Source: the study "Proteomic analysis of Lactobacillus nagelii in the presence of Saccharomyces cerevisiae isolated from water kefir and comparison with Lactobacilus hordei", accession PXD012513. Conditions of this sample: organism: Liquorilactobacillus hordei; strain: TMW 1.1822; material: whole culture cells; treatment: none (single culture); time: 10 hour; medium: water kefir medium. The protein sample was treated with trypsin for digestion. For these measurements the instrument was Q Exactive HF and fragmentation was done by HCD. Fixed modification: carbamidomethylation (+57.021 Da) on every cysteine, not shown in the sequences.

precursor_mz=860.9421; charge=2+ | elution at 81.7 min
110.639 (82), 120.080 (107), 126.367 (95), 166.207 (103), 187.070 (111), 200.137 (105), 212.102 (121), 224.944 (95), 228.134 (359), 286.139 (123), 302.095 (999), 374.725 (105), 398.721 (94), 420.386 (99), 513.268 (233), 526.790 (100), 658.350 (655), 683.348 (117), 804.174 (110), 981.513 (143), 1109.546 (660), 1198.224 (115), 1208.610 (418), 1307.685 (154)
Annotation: 1109.546 = y10; 1208.610 = y11 +V; 1307.685 = y12 +V; 187.070 = b2 +GE; 286.139 = b3 +V; 513.268 = b5 +QV; 228.134 = int(VGA); 120.080 = immonium F
Best candidate: GEVQVVGATTLDEFQK - 90%
Formula: C75H121N19O27
Matched intensity: 41%
Protein: ATP-dependent Clp protease ATP-binding subunit ClpC (BSQ50_01225, A0A3Q8CBI2)
Protein positions: 310-325
Precursor neutral mass: 1719.870 Da